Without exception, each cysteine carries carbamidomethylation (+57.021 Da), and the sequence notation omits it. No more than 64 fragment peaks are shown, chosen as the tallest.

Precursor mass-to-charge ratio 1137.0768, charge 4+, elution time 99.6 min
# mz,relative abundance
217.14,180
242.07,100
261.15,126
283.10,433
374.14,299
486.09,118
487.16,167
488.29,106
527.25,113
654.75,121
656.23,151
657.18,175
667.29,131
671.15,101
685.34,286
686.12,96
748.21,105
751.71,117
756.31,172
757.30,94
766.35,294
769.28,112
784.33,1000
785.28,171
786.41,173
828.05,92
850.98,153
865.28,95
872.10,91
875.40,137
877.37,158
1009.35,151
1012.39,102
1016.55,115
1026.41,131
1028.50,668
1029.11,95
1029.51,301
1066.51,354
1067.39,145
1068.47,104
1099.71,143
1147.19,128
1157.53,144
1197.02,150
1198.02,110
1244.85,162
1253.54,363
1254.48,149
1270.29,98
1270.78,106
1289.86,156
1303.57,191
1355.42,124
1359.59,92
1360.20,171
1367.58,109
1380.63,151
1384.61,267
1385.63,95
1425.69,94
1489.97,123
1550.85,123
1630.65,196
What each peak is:
1028.50: y8
1384.61: y11
1630.65: y13
1197.02: y19++
1253.54: y20++
1303.57: y21++
1359.59: y22++
685.34: b6
784.33: b7
1066.51: b10
1367.58: y11-NH3
667.29: b6-H2O
766.35: b7-H2O
785.28: b7 isotope
1067.39: b10 isotope
1385.63: y11 isotope
First choice: LHTDAFVPGQPFELQFLVLENEYQVFVNNKPICQFAHR
Confidence in the match: 90%
PTMs: only the fixed ones
Elemental formula: C211H310N54O57S
Theoretical neutral mass: 4544.2740 Da
Precursor mass error: +0.9 ppm
Share of listed intensity explained: 40%
Cleavages seen: 10 of 37
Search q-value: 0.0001
Residues the ladder does not order: L1-F6, P8-Q10, P11-F16, E20-V25, F26-V27, N28-K30, P31-R38

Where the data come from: enzyme=trypsin. Fragmentation by HCD. The fragment scans are low resolution (about ±0.5 m/z).